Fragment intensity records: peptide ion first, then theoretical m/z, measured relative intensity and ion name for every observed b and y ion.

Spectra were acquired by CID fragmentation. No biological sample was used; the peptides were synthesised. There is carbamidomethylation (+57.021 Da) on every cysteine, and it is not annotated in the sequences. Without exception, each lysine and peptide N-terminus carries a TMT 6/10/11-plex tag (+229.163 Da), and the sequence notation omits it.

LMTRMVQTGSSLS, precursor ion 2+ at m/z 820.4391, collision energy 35
343.254 5 b1
393.198 7 y4
450.219 7 y5
474.295 4 b2
545.309 6 b7++
575.342 2 b3
595.833 9 b8++
624.344 56 b9++
667.860 26 b10++
679.326 2 y7
711.376 73 b11++
731.444 4 b4
767.918 100 b12++
862.484 2 b5
961.552 9 b6
1065.536 2 y10
1089.611 11 b7
1166.583 5 y11
1190.659 6 b8
1247.680 11 b9
1297.624 8 y12
1334.712 2 b10
1421.744 4 b11

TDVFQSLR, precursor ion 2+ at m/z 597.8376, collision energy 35
175.119 7 y1
288.203 3 y2
331.218 7 b1
375.235 5 y3
446.245 100 b2
503.294 3 y4
545.313 27 b3
650.362 13 y5
692.382 22 b4
749.430 88 y6
820.440 25 b5
864.457 16 y7
907.472 21 b6
1020.556 17 b7

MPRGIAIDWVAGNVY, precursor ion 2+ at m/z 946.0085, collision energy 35
361.211 4 b1
484.799 1 b7++
523.251 1 y5
542.313 20 b8++
614.365 2 b3
635.352 14 b9++
671.386 2 b4
684.887 20 b10++
720.405 19 b11++
748.916 14 b12++
784.470 3 b5
805.937 100 b13++
808.399 6 y7
855.507 30 b6
923.426 1 y8
968.591 7 b7
1083.618 47 b8
1269.698 6 b9
1368.766 12 b10
1439.803 6 b11
1496.824 3 b12
1530.806 7 y14
1610.867 2 b13

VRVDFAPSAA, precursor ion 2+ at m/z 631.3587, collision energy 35
248.124 2 y3
329.239 2 b1
345.177 31 y4
416.214 5 y5
423.755 9 b5++
459.274 38 b6++
485.340 3 b2
507.800 29 b7++
551.316 82 b8++
563.282 11 y6
584.408 4 b3
586.835 100 b9++
699.435 30 b4
846.503 12 b5
917.541 64 b6
933.479 3 y9
1101.625 4 b8

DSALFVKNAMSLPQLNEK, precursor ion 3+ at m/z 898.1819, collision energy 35
345.197 5 b1
376.276 12 y1
432.229 3 b2
479.282 6 y6++
503.266 6 b3
505.318 6 y2
535.824 1 y7++
610.376 13 b7++
616.350 9 b4
619.361 15 y3
667.398 13 b8++
680.379 1 y10++
702.916 26 b9++
732.445 12 y4
763.419 13 b5
768.436 29 b10++
811.952 78 b11++
860.504 15 y5
862.487 10 b6
868.495 58 b12++
916.029 10 y12++
917.021 5 b13++
957.557 100 y6
965.563 7 y13++
981.050 7 b14++
1037.592 4 b15++
1039.098 11 y14++
1070.641 9 y7
1094.614 5 b16++
1095.640 10 y15++
1131.158 3 y16++
1157.673 15 y8
1159.135 12 b17++
1174.674 13 y17++
1219.745 2 b7
1288.713 8 y9
1359.750 3 y10
1404.825 1 b9
1473.793 4 y11
1535.866 2 b10
1622.898 2 b11
1735.982 5 b12

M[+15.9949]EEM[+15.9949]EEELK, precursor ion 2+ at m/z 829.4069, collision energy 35
376.276 65 y1
377.206 21 b1
489.360 100 y2
506.248 39 b2
618.402 55 y3
635.291 41 b3
747.445 65 y4
782.326 11 b4
876.488 18 y5
911.369 34 b5
1023.523 54 y6
1040.411 39 b6
1152.566 39 y7
1169.454 55 b7
1281.608 29 y8
1282.538 56 b8

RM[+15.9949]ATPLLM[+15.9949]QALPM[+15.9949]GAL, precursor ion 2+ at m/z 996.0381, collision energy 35
504.249 90 y5
617.333 10 y6
687.875 20 b10++
705.392 20 b4
744.417 30 b11++
802.444 10 b5
866.461 40 b13++
894.972 10 b14++
915.528 20 b6
930.491 30 b15++
963.464 50 y9
1028.612 20 b7
1286.685 20 y12
1374.744 10 b10
1487.828 100 b11

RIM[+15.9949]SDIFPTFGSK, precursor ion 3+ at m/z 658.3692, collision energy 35
376.276 23 y1
424.729 77 b5++
433.253 53 y6++
463.308 23 y2
481.271 30 b6++
506.787 17 y7++
520.329 93 y3
554.805 100 b7++
603.331 20 b8++
646.391 7 b3
667.398 63 y4
727.389 27 b10++
755.900 20 b11++
768.445 33 y5
799.416 7 b12++
848.450 10 b5
865.498 87 y6
961.534 20 b6
1012.567 7 y7
1108.602 50 b7
1125.651 20 y8

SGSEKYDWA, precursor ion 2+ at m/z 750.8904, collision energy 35
474.282 2 b5++
555.813 3 b6++
564.282 2 y7++
590.298 2 b4
613.327 100 b7++
706.367 5 b8++
911.482 2 y5
1184.578 2 y8

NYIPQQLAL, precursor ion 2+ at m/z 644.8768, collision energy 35
444.282 6 y4
572.340 3 y5
620.361 100 b3
669.393 87 y6
845.472 6 b5
973.530 9 b6

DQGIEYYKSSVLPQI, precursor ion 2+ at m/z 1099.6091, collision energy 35
345.197 3 b1
357.213 4 y3
470.297 2 y4
473.256 2 b2
530.277 2 b3
643.361 4 b4
728.398 5 b8++
771.914 4 b9++
772.404 10 b5
815.430 23 b10++
864.964 67 b11++
921.506 100 b12++
935.467 5 b6
970.032 3 b13++
1034.062 24 b14++
1263.751 2 y9
1426.814 4 y10
1455.788 3 b8
1555.857 2 y11
1629.852 1 b10
1725.962 1 y13
1728.921 7 b11
1842.005 17 b12
1854.021 2 y14

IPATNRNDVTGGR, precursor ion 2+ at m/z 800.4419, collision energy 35
289.162 3 y3
343.254 53 b1
390.210 5 y4
489.278 99 y5
494.750 4 y9++
498.793 2 b7++
511.344 3 b3
545.273 2 y10++
556.307 13 b8++
604.305 6 y6
605.841 4 b9++
612.392 8 b4
629.318 48 y12++
656.365 4 b10++
684.875 3 b11++
713.386 23 b12++
718.348 9 y7
726.435 5 b5
874.449 4 y8
882.536 3 b6
988.492 2 y9
996.579 4 b7
1111.606 100 b8
1210.674 4 b9
1257.629 23 y12
1311.722 2 b10
1425.765 9 b12

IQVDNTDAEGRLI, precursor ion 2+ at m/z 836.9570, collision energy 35
343.254 17 b1
401.287 1 y3
458.309 35 y4
471.313 23 b2
570.381 14 b3
587.351 4 y5
658.388 100 y6
685.408 79 b4
714.868 51 b11++
771.410 19 b12++
773.415 8 y7
799.451 9 b5
874.463 4 y8
900.499 6 b6
988.506 67 y9
1015.526 97 b7
1086.563 14 b8
1103.533 16 y10
1202.601 13 y11
1215.605 28 b9
1272.627 4 b10
1330.660 18 y12

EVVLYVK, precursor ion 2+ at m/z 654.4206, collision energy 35
359.213 71 b1
376.276 61 y1
458.281 74 b2
475.344 56 y2
557.350 100 b3
638.407 85 y3
670.434 69 b4
751.492 88 y4
833.497 52 b5
850.560 68 y5
932.565 35 b6
949.628 47 y6